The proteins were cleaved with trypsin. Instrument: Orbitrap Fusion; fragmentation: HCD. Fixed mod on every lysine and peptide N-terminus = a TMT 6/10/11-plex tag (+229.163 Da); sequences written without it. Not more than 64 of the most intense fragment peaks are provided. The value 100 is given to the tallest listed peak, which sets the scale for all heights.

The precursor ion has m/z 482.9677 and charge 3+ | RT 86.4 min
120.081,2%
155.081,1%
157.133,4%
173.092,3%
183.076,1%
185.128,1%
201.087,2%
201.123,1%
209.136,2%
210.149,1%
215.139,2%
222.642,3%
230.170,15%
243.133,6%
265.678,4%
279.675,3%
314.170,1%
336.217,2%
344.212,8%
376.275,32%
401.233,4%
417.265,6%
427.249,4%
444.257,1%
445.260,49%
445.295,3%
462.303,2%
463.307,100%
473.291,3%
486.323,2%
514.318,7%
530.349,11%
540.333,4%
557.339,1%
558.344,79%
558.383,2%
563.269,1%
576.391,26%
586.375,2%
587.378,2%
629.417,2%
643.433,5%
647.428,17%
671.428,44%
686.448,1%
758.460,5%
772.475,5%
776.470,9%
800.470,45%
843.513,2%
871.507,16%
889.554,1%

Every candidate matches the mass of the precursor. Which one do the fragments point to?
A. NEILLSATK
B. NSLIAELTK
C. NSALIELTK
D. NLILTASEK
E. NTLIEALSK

E, i.e. NTLIEALSK. The matched b and y ions number 2 for A, 2 for B, 2 for C, 2 for D and 12 for E.

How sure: 0.99
Matched peaks: 376.275 = y1 | 463.307 = y2 | 576.391 = y3 | 647.428 = y4 | 776.470 = y5 | 889.554 = y6 | 344.212 = b1 | 445.260 = b2 | 558.344 = b3 | 671.428 = b4 | 800.470 = b5 | 871.507 = b6 | 445.295 = y2-H2O | 558.383 = y3-H2O | 629.417 = y4-H2O | 758.460 = y5-H2O | 427.249 = b2-H2O | 540.333 = b3-H2O | 417.265 = a2 | 530.349 = a3 | 643.433 = a4 | 772.475 = a5 | 843.513 = a6 | 157.133 = int. AL-CO | 173.092 = int. EA-CO | 183.076 = int. EA-H2O | 185.128 = int. AL | 201.087 = int. EA | 201.123 = int. LS | 215.139 = int. TL | 243.133 = int. IE | 314.170 = int. IEA | 230.170 = whole tag